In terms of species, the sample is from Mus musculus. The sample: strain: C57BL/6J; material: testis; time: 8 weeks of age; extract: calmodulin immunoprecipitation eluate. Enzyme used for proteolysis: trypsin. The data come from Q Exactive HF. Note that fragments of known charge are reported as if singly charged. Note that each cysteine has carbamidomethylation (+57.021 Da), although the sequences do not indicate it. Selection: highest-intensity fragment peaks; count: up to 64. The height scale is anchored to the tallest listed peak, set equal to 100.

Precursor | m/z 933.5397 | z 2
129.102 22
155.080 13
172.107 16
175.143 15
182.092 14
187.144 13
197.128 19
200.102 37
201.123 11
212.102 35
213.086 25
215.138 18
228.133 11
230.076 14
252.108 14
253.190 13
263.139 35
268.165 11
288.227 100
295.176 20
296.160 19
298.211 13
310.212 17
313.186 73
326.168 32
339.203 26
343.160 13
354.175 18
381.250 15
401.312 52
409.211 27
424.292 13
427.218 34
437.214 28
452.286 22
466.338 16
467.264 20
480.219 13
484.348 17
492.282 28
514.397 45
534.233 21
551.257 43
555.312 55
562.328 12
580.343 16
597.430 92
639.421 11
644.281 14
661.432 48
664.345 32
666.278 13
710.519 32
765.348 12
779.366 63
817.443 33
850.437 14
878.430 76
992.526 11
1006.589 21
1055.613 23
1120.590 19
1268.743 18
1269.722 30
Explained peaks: b_3 (313.186) | b_2 (200.102) | y_2 (263.139) | y_7 (817.443) | y_4 (492.282) | b_3-H2O (295.176) | b_3-NH3 (296.160) | b_6-H2O (580.343) | a_2 (172.107) | b_2-H2O (182.092)
First choice: QALLTAPALGLPDLTKPF (70%) / another sequence or form (30%)